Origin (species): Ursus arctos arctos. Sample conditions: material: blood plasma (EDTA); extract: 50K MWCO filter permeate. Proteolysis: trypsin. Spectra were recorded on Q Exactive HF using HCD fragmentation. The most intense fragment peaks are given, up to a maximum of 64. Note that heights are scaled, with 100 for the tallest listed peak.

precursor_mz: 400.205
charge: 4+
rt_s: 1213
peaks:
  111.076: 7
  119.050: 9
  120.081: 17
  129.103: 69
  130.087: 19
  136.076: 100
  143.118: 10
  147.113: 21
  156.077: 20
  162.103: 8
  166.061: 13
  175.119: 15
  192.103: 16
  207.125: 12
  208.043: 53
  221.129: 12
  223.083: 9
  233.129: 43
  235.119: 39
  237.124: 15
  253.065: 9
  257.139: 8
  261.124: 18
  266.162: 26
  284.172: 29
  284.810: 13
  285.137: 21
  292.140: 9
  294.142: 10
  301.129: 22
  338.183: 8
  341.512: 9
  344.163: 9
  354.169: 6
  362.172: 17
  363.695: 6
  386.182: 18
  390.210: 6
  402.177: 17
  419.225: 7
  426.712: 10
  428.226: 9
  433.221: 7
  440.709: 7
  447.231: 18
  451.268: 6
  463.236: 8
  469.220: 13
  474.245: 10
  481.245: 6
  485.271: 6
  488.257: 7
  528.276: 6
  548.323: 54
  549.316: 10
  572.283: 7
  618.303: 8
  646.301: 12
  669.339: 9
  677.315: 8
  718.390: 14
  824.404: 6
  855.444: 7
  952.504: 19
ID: PYTFHPHGITYHK
P(correct): 0.99
Intensity explained: 53%; Bond coverage: 9 of 12; Order not fixed by the main ion series: P1-Y2, F4-H5, I9-T10
Identified fragments: 120.08 F immonium, 129.10 y1-H2O, 130.09 y1-NH3, 136.08 Y immonium, 147.11 y1, 221.13 y5 3+, 233.13 a2, 261.12 b2, 266.16 y2-H2O, 284.17 y2, 292.14 int. PHG, 294.14 b7 3+, 344.16 b3-H2O, 362.17 b3, 386.18 int. TFH, 402.18 int. TYH, 419.23 y7-H2O 2+, 428.23 y7 2+, 440.71 b7 2+, 447.23 y3, 469.22 b8 2+, 618.30 a5, 646.30 b5, 669.34 y11 2+, 718.39 y6, 855.44 y7, 952.50 y8